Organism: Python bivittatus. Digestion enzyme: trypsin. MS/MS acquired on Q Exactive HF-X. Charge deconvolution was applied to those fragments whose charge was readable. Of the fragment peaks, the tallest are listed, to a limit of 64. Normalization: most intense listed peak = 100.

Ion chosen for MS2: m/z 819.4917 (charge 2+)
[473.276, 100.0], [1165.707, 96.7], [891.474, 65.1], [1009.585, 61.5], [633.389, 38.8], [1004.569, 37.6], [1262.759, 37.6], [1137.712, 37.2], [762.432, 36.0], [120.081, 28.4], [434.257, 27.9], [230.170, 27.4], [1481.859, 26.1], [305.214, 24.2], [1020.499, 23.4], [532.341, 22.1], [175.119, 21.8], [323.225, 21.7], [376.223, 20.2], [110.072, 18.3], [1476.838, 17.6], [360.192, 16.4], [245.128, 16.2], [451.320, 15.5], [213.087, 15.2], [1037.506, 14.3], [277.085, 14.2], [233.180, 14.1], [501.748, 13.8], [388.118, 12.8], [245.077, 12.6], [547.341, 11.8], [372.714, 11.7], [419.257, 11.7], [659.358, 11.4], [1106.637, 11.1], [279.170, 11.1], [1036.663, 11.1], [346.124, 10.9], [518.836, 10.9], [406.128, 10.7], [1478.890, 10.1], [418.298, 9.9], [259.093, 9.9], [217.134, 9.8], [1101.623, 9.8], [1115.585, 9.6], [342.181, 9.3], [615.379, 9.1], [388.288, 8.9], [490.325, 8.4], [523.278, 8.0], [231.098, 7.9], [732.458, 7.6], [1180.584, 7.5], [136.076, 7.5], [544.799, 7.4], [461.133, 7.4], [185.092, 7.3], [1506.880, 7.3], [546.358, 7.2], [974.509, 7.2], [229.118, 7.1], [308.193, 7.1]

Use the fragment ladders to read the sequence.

Neutral precursor mass: 1636.969 Da, from m/z 819.4917 at charge 2+.

y series from the C-terminal end, starting value H2O + H+ (19.018):
y2 279.170: +260.152 = possibly F + L/I
y3 376.223: +97.053 = P
y4 473.276: +97.053 = P
MH+ exceeds the last y ion by 1164.70, corresponding to residues left unassigned

b series, read from the N-terminus, starting from a proton (1.007):
b1 434.257: +433.250 = E with the terminal +304.21
b2 547.341: +113.084 = L/I
b4 1036.663: +489.322 = possibly G + K(+304.21)
b5 1165.707: +129.044 = E
b6 1262.759: +97.052 = P
b8 1506.880: +244.121 = possibly F + P, or L/I + M
The gap from the last b ion to the whole peptide (MH+, less water) is 113.09, which corresponds to L/I

Between the cleavages of b 1506.880 and y 279.170, by the precursor mass: 147.07 = F

That gives (+304.21)-EL[gap 489.322]EPPFL; these steps do not settle the rest. L is written for L/I.

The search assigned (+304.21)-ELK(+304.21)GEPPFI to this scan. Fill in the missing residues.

K(+304.21)G weighs 489.324, for the gap of 489.322.
Calculated mass 1636.969 Da; observed 1636.969 Da.

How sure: very high, 99%
Matched peaks: 473.276 = y4; 1165.707 = b5; 1262.759 = b6; 1137.712 = a5; 120.081 = imm F; 434.257 = b1; 305.214 = cleaved tag; 376.223 = y3; 547.341 = b2; 279.170 = y2; 1036.663 = b4; 518.836 = b4²⁺; 1478.890 = a8; 342.181 = internal PPF; 732.458 = internal LK(+304.21)GE; 1506.880 = b8